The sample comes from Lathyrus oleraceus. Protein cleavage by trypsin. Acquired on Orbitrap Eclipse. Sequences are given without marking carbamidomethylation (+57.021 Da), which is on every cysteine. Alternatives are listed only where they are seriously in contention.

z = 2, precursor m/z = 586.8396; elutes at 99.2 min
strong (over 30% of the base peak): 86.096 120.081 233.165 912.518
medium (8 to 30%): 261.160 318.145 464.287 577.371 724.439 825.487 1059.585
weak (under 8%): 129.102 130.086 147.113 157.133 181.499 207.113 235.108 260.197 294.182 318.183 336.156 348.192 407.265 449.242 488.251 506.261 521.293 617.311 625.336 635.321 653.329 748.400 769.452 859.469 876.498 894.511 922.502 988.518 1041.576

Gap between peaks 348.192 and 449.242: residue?
That is a gap of 101.050, so it matches threonine (T) (residue mass 101.048).

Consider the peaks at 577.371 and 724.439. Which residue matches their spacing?
A gap of 147.068 fits phenylalanine (F), residue mass 147.068.

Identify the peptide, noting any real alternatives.
* IFSTFIGFLK [firm]

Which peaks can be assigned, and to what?
ion	m/z
immonium L/I	86.10
immonium F	120.08
y1-H2O	129.10
y1-NH3	130.09
y1	147.11
int(FS-CO)	207.11
a2	233.17
int(FS)	235.11
y2	260.20
b2	261.16
int(FST-H2O)	318.15
int(FIG)	318.18
int(FST)	336.16
b3	348.19
y3	407.27
b4	449.24
y4	464.29
y9-H2O^2+	521.29
y5	577.37
y6	724.44
b7-H2O	748.40
y7	825.49
y8-H2O	894.51
y8	912.52
y9-H2O	1041.58
y9	1059.59

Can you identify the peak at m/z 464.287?
The annotation at m/z 464.287 is y4, which stands for the last 4 residues (GFLK), charge 1+.

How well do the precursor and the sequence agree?
Theoretical m/z 586.8393; mass error +0.4 ppm.